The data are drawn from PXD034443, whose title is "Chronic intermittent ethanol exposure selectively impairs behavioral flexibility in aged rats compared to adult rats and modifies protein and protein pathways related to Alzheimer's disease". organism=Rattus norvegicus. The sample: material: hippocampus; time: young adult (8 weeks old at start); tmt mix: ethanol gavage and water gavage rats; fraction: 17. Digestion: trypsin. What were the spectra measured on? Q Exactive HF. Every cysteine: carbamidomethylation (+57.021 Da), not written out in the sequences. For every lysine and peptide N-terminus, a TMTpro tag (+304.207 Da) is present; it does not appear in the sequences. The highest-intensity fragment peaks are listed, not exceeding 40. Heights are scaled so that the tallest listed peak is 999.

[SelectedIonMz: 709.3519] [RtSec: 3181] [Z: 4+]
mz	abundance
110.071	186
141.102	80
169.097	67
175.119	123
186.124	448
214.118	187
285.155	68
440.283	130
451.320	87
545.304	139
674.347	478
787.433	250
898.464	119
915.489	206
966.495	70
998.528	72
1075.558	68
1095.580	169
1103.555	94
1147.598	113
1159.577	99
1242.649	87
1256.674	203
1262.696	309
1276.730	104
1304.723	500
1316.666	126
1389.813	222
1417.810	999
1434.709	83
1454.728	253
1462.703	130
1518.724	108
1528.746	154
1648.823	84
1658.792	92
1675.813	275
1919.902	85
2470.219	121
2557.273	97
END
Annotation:
y1 175.12
y4 545.30
y5 674.35
y6 787.43
y7 915.49
y9 1159.58
y12 1518.72
b9 1316.67
b11 1528.75
b12 1675.81
b14 1919.90
y7-NH3 898.46
y8-CH4SO 998.53
y9-CH4SO 1095.58
y10-CH4SO 1242.65
y12-CH4SO 1454.73
b12-NH3 1658.79
H immonium 110.07
Candidates:
1) NVAQYNANHPDFPM[+15.9949]QIEQLER: probable, 90%
Modified residues: oxidation on M14
Calculated monoisotopic mass: 2833.3778 Da
Precursor mass error: +0.2 ppm
Bond coverage: 8 of 20
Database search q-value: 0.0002
Precursor neutral mass: 2833.378 Da
Stretches of unproven order: N1-H9, P10-D11, P13-M14, Q18-E20